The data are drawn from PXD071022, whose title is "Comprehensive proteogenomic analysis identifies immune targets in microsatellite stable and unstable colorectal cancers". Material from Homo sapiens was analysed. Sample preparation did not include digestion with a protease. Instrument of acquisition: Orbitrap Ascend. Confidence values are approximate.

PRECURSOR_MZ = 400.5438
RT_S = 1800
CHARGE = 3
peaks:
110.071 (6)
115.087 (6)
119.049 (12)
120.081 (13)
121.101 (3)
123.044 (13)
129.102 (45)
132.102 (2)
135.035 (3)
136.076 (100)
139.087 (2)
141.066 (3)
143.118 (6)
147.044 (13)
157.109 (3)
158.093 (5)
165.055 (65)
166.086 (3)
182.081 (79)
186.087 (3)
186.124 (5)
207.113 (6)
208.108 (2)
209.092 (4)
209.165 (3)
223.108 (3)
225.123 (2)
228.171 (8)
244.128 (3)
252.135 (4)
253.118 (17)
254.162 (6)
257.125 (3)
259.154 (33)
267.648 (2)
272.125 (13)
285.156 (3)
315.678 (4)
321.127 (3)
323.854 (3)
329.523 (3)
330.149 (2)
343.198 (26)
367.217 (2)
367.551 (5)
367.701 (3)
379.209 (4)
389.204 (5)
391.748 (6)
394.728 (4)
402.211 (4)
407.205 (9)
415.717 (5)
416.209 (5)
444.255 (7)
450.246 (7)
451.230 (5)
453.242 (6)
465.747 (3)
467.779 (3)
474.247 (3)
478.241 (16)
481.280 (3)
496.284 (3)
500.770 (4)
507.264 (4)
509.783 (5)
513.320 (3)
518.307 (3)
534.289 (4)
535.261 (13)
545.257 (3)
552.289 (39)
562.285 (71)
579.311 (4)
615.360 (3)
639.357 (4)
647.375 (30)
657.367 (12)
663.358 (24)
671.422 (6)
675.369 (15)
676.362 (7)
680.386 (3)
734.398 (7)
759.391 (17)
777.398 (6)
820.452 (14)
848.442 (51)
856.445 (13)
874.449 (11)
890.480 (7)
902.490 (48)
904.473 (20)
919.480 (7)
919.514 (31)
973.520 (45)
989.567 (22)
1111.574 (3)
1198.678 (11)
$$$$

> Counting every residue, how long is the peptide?
Peptide length = 11 residues.

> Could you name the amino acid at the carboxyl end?
Y (tyrosine).

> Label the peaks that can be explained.
182.081 (y1); 253.118 (y2); 407.205 (b3); 478.241 (b4); 535.261 (b5); 663.358 (b6); 777.398 (b7); 389.204 (b7++); 848.442 (b8); 509.783 (b10++); 759.391 (b7-H2O); 415.717 (b8-H2O++); 416.209 (b8-NH3++); 465.747 (b9-NH3++); 500.770 (b10-H2O++); 379.209 (a3); 450.246 (a4); 285.156 (internal NAV); 136.076 (Y immonium)

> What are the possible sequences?
  RSYAGKNAVAY	99%